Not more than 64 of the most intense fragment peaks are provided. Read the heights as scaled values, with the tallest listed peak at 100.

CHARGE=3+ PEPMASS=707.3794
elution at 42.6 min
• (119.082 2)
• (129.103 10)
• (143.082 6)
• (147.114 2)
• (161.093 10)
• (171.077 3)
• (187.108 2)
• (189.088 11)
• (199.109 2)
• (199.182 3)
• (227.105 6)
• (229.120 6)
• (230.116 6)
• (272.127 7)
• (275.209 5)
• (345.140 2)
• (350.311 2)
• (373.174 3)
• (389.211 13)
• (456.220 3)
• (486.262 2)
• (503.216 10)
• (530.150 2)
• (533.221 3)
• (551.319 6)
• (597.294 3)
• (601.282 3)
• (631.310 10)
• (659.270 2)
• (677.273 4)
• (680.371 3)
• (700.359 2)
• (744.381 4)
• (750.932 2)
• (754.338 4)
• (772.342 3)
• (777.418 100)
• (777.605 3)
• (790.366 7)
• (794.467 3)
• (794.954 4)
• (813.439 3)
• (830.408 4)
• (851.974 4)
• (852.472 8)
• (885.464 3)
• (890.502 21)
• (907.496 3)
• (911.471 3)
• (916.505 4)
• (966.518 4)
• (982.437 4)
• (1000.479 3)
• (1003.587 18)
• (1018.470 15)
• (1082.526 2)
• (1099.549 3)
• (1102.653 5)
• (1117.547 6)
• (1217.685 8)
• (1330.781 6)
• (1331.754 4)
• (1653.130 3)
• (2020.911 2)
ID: TSTQDSGLLDVLIPEFEKK (99%)
PTMs: none; Formula: C94H154N22O33; Precursor mass error: +5.4 ppm; Share of listed intensity explained: 80%; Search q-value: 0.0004; Source protein: Tungstate transport system substrate-binding protein (SAMN02745219_01144, A0A1M6E8P0); Specificity: one end was not made by the enzyme; Stretches of unproven order: T1-S2, T3-Q4, F16-E17
Peak identities:
• (119.082 2) [?]
• (129.103 10) [y1-H2O]
• (143.082 6) [?]
• (147.114 2) [y1]
• (161.093 10) [a2]
• (171.077 3) [b2-H2O]
• (187.108 2) [?]
• (189.088 11) [b2]
• (199.109 2) [internal PE-CO]
• (199.182 3) [?]
• (227.105 6) [internal PE]
• (229.120 6) [internal LD]
• (230.116 6) [internal TQ]
• (272.127 7) [b3-H2O]
• (275.209 5) [y2]
• (345.140 2) [internal TQD]
• (350.311 2) [?]
• (373.174 3) [internal DSGL]
• (389.211 13) [y6 2+]
• (456.220 3) [?]
• (486.262 2) [?]
• (503.216 10) [internal PEFE]
• (530.150 2) [?]
• (533.221 3) [b5]
• (551.319 6) [y4]
• (597.294 3) [?]
• (601.282 3) [?]
• (631.310 10) [internal PEFEK]
• (659.270 2) [b7-H2O]
• (677.273 4) [b7]
• (680.371 3) [y5]
• (700.359 2) [?]
• (744.381 4) [?]
• (750.932 2) [y13 2+]
• (754.338 4) [?]
• (772.342 3) [b8-H2O]
• (777.418 100) [y6]
• (777.605 3) [?]
• (790.366 7) [b8]
• (794.467 3) [y14 2+]
• (794.954 4) [?]
• (813.439 3) [?]
• (830.408 4) [?]
• (851.974 4) [y15 2+]
• (852.472 8) [y15 2+ isotope]
• (885.464 3) [?]
• (890.502 21) [y7]
• (907.496 3) [y16-NH3 2+]
• (911.471 3) [?]
• (916.505 4) [?]
• (966.518 4) [y17 2+]
• (982.437 4) [?]
• (1000.479 3) [?]
• (1003.587 18) [y8]
• (1018.470 15) [b10]
• (1082.526 2) [?]
• (1099.549 3) [?]
• (1102.653 5) [y9]
• (1117.547 6) [b11]
• (1217.685 8) [y10]
• (1330.781 6) [y11]
• (1331.754 4) [?]
• (1653.130 3) [?]
• (2020.911 2) [?]

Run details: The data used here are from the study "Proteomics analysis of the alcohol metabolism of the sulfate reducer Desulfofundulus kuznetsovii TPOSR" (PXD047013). The material is from Desulfofundulus sp. TPOSR. Sample conditions: strain: TPOSR (DSM 110707); genome: GCF_011393055.1; material: cells; treatment: methanol (20 mM) as electron donor; time: mid-exponential phase. Digested with trypsin. Acquisition: HCD on Orbitrap Exploris 480.